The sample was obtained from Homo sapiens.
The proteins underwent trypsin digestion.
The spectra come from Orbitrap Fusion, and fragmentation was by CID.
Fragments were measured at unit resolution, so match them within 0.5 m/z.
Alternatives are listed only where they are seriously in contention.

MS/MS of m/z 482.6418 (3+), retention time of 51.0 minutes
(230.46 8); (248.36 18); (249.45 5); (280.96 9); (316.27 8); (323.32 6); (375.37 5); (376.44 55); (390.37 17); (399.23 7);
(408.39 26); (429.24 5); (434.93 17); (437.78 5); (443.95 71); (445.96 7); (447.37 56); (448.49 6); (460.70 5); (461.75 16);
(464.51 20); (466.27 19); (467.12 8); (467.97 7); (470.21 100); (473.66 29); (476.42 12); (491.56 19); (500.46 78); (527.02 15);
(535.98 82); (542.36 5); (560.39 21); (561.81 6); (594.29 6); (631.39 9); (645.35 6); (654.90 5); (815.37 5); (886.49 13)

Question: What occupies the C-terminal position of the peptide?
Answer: Lysine [K].

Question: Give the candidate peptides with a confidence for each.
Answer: {"(tmt)-ISGTGK(ac)ALAK(tmt)": "confident"}

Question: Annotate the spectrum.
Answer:
- y3++, 280.96
- y4++, 316.27
- b5++, 323.32
- y1, 376.44
- b6-H2O++, 399.23
- b6++, 408.39
- b7-H2O++, 434.93
- b7++, 443.95
- y2, 447.37
- y2 M+1, 448.49
- b8-H2O++, 491.56
- b8++, 500.46
- b9-H2O++, 527.02
- b9++, 535.98
- y3-H2O, 542.36
- y3, 560.39
- y4, 631.39
- b5, 645.35
- b6, 815.37
- b7, 886.49

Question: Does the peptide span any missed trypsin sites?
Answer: No.

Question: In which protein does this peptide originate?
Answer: Nucleolar protein 58 (NOP58, Q9Y2X3), residues 406 to 415.

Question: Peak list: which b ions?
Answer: b5, b6, b7, b8 and b9.

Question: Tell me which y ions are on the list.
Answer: y1, y2, y3 and y4.